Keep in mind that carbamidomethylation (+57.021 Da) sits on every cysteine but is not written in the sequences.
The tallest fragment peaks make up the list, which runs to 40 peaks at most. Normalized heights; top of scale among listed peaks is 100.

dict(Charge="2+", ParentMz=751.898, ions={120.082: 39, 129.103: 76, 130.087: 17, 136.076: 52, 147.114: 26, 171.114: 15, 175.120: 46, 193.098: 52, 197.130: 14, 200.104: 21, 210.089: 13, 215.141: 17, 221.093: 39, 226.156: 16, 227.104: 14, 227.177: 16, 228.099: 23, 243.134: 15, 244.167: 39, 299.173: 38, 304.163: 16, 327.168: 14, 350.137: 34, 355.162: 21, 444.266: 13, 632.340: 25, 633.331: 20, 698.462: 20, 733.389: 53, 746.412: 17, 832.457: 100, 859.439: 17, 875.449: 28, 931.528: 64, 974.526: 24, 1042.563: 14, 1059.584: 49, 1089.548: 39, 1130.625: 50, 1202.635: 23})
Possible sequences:
#1 AS[Formyl]SVAQVVTSLQER, 0.30
#2 ASS[Formyl]VAQVVTSLQER, 0.30
#3 [Formyl]-ASSVAQVVTSLQER, 0.05
Too few site-determining ions to place the modification firmly.
Interpreted peaks, assuming the first: y1 (175.12) | int VAQ (299.17) | y2 (304.16) | b4-H2O (355.16) | y5 (632.34) | y6 (733.39) | y7 (832.46) | y8 (931.53) | y9-NH3 (1042.56) | y9 (1059.58) | y10 (1130.63)

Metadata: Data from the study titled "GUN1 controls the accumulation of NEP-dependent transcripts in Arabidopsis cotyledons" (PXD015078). Biological source: Arabidopsis thaliana. Proteins were proteolysed with trypsin. The data come from Q Exactive.